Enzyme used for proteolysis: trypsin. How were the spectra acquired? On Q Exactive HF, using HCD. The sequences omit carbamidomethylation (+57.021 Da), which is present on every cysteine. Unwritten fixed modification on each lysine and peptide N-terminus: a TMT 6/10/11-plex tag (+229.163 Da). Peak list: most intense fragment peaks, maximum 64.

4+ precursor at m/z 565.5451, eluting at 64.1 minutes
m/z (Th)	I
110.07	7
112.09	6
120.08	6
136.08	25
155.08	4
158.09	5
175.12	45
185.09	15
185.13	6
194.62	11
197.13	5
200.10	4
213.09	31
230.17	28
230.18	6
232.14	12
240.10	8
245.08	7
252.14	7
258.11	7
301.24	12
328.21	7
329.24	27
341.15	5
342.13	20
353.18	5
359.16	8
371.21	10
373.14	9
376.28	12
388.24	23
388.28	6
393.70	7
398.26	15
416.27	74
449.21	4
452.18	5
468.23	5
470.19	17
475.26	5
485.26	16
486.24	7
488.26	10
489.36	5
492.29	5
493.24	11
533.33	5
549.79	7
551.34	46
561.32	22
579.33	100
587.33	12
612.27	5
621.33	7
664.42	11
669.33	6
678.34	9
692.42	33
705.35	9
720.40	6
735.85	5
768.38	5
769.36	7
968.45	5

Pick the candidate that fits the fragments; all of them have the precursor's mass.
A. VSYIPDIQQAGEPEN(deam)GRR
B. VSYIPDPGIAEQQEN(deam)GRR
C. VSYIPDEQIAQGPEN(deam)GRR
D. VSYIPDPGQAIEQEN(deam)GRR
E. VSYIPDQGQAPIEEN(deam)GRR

C = VSYIPDEQIAQGPEN(deam)GRR.

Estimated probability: 98%
Fragment assignments: 175.12 [y1+ +R] | 388.24 [y3+ +GR] | 194.62 [y3++] | 252.14 [y4++ +N(deam)] | 393.70 [y7++ +GPE] | 493.24 [y9++ +AQ] | 549.79 [y10++ +I] | 678.34 [y12++ +EQ] | 735.85 [y13++ +D] | 329.24 [b1+ +V] | 416.27 [b2+ +S] | 579.33 [b3+ +Y] | 692.42 [b4+ +I] | 158.09 [y1-NH3+] | 371.21 [y3-NH3+] | 485.26 [y4-H2O+] | 486.24 [y4-NH3+] | 768.38 [y7-H2O+] | 769.36 [y7-NH3+] | 449.21 [y8-NH3++] | 968.45 [y9-NH3+] | 669.33 [y12-H2O++] | 398.26 [b2-H2O+] | 561.32 [b3-H2O+] | 301.24 [a1+] | 388.28 [a2+] | 551.34 [a3+] | 664.42 [a4+] | 155.08 [GP internal] | 185.09 [PD-CO internal] | 185.13 [IA internal] | 200.10 [AQ internal] | 213.09 [PD internal] | 240.10 [EQ-H2O internal] | 245.08 [DE internal] | 258.11 [EQ internal] | 342.13 [PDE internal] | 373.14 [DEQ internal] | 470.19 [PDEQ internal] | 112.09 [immonium R-NH3] | 136.08 [immonium Y] | 230.17 [cleaved tag]